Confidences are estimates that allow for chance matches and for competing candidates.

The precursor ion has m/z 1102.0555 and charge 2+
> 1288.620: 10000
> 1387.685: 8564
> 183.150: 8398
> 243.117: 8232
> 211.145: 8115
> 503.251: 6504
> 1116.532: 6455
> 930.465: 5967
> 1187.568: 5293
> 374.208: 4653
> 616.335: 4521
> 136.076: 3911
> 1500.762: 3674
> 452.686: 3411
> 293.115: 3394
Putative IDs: {"AEPLYELVTAADFAYSSTVR": 0.90}
PTMs: none | Theoretical neutral mass: 2202.0845 Da | Matched intensity: 87% | Bonds covered: 6 of 19 | Protein: Complement component C8 beta chain (C8B, A0A3Q2LBD1) | Taxon: Equus caballus | Observed mass: 2202.096 Da | Order not fixed by the main ion series: A1-E6, A11-D12, F13-R20
Annotated peaks: 930.465 -> y(8), 1116.532 -> y(10), 1187.568 -> y(11), 1288.620 -> y(12), 1387.685 -> y(13), 1500.762 -> y(14), 183.150 -> int(PL-CO), 211.145 -> int(PL), 293.115 -> int(YE), 374.208 -> int(PLY), 503.251 -> int(EPLY), 616.335 -> int(PLYEL), 136.076 -> imm Y

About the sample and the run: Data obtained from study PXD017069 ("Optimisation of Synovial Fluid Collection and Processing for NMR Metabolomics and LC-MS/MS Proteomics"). Organism: Equus caballus. Sample details: material: synovial fluid; digestion: Lys-C then trypsin. Digestion enzyme: trypsin. The peptides were measured on Q Exactive.